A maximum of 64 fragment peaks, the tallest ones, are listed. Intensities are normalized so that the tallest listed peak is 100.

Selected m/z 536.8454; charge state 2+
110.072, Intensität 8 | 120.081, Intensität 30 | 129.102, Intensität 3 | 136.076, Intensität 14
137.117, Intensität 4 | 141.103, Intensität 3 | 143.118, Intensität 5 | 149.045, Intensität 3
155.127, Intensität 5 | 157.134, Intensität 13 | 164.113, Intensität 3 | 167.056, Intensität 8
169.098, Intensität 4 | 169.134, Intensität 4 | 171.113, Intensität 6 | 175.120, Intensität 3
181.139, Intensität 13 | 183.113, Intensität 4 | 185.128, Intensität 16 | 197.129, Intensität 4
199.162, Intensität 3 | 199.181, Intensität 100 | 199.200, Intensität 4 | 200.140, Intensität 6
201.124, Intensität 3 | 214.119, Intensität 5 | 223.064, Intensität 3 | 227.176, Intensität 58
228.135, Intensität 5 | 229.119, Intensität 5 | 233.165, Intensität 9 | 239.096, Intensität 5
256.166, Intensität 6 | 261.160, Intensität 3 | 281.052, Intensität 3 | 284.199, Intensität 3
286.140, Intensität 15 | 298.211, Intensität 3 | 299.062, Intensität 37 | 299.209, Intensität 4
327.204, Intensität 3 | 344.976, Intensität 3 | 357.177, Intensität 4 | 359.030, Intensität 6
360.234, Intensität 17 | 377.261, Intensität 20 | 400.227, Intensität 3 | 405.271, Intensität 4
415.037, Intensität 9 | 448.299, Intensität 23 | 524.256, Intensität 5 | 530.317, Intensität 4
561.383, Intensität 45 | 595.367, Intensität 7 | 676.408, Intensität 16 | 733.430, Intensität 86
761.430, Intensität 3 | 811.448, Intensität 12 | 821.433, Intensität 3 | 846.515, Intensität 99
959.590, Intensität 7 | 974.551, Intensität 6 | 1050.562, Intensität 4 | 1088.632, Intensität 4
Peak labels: 141.103 = int. AP-CO, 143.118 = int. LG-CO, 157.134 = int. LA-CO, 164.113 = y(1)-NH3, 169.098 = int. AP, 169.134 = int. PV-CO, 171.113 = int. LG, 181.139 = y(1), 185.128 = int. LA, 197.129 = int. PV, 199.181 = a(2), 201.124 = int. DL-CO, 227.176 = b(2), 229.119 = int. DL, 284.199 = int. LLG, 286.140 = int. LGD, 357.177 = int. GDLA, 360.234 = y(3)-NH3, 377.261 = y(3), 448.299 = y(4), 561.383 = y(5), 676.408 = y(6), 733.430 = y(7), 846.515 = y(8), 959.590 = y(9)
Peptide call: LLLGDLAPVR[+6.0201]
Certainty: secure, 99%
Formula: C43[13C]6H87N13O13
Theoretical neutral mass: 1071.6748 Da
Precursor error: +1.4 ppm
Share of listed intensity explained: 69%
Bonds covered: 8 of 9
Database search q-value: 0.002
From protein: ATP-binding cassette sub-family F member 3 (ABCF3, Q9NUQ8)
Species: Homo sapiens
Order not fixed by the main ion series: P8-V9

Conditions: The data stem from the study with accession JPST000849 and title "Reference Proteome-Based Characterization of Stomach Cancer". In terms of species, the sample is from Homo sapiens. Sample details: strain: SNU-1; material: cells; health: stomach cancer; fraction: fraction 7. The digesting enzyme was trypsin. Instrument: Q Exactive (fragmentation by HCD).